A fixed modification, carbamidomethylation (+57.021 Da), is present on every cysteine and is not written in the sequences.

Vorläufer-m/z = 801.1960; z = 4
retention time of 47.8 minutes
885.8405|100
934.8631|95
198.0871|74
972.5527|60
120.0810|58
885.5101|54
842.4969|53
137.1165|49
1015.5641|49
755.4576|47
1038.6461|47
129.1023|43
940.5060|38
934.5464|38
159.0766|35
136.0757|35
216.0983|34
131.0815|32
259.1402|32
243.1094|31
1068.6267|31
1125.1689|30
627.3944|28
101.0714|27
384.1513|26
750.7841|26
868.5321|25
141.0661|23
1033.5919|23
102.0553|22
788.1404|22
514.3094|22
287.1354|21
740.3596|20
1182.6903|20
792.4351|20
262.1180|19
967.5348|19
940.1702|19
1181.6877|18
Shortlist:
1. ASGANFEYIIAEKRGKNNTVGLIQLNRPK (0.99)
Modifications: none
Elemental formula: C141H233N43O42
Theoretical neutral mass: 3200.7418 Da
Precursor mass error: +4.1 ppm
Matched intensity: 73%
Protein: Enoyl-CoA hydratase, mitochondrial (ECHS1, P30084)
Location: 28-56
Organism: Homo sapiens
Labelled peaks:
imm. Q 101.0714
imm. E 102.0553
imm. F 120.0810
y1-H2O 129.1023
a2 131.0815
imm. Y 136.0757
b2-H2O 141.0661
b2 159.0766
b3-H2O 198.0871
b3 216.0983
internal GAN 243.1094
a4 259.1402
internal NF 262.1180
b4 287.1354
b5-NH3 384.1513
y4 514.3094
y5 627.3944
y6 755.4576
y21^3+ 788.1404
y22^3+ 842.4969
y7 868.5321
y23^3+ 885.5101
y23^3+ iso1 885.8405
y24^3+ 934.5464
y25^3+ 972.5527
y9 1038.6461
y19^2+ 1068.6267
y20^2+ 1125.1689

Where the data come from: Sample source (organism): Homo sapiens. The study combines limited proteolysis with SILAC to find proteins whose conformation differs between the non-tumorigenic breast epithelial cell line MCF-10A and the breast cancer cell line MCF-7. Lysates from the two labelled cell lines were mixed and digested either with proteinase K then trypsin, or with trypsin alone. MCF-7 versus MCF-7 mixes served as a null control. Conditions of this sample: strain: MCF-7; material: cell lysate; method: SILAC, Q Exactive; silac pair: MCF-7 vs MCF-7 control. MS/MS fragmentation: HCD.